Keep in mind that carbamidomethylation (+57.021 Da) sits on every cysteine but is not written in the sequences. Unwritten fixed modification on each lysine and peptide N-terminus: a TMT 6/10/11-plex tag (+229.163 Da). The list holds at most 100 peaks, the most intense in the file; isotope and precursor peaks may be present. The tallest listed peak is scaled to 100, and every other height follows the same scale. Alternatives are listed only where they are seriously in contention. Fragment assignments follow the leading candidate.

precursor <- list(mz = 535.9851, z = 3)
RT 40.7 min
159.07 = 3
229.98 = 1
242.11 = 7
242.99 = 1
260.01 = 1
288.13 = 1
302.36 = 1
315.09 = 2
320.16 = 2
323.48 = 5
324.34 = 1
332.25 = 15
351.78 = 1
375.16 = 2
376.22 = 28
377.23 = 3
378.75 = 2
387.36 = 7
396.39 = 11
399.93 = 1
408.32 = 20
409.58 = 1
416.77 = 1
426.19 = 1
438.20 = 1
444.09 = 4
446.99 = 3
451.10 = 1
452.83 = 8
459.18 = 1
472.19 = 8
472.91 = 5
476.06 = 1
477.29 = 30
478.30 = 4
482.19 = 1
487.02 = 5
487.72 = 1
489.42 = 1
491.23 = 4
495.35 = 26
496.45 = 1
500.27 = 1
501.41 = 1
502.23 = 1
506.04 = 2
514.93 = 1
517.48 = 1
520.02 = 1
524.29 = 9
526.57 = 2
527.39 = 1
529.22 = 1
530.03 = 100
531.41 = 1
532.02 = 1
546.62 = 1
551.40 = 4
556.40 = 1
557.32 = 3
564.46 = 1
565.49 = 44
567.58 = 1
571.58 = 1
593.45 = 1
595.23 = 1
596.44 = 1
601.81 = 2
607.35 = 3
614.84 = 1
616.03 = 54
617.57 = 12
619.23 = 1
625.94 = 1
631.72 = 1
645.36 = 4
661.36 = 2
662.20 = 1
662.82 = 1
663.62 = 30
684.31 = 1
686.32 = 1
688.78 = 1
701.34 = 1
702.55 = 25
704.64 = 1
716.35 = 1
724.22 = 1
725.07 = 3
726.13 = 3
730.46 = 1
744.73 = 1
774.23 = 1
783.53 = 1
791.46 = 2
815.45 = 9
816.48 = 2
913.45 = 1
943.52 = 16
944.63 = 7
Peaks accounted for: 376.22 y1 +K, 477.29 y2 +T, 663.62 y3 +W, 332.25 y3²⁺, 396.39 y4²⁺ +Q, 452.83 y5²⁺ +L, 377.23 b1 +F, 702.55 b4 +EPV, 815.45 b5 +L, 408.32 b5²⁺, 943.52 b6 +Q, 472.19 b6²⁺, 565.49 b7²⁺ +W, 616.03 b8²⁺ +T, 645.36 y3-H2O, 387.36 y4-H2O²⁺, 530.03 prec-H2O³⁺, 159.07 W immonium, 816.48 b5 iso1, 944.63 b6 iso1
Suggested sequence: FEPVLQWTK (0.99)
Molecular formula: C72[13C]8H122N14[15N]2O18
Calculated mass: 1604.9332 Da
Share of listed intensity explained: 72%
Backbone bonds with an ion: 6 of 8
Organism: Homo sapiens
Residues the ladder does not order: E2-V4

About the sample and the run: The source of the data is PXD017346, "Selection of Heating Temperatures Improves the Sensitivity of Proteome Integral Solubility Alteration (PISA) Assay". Species: Homo sapiens. Experimental condition: material: cell line lysate. Protein cleavage by trypsin. Mass spectrometer Orbitrap Fusion, fragmentation CID. Low-resolution MS/MS; allow 0.5 m/z on fragment masses.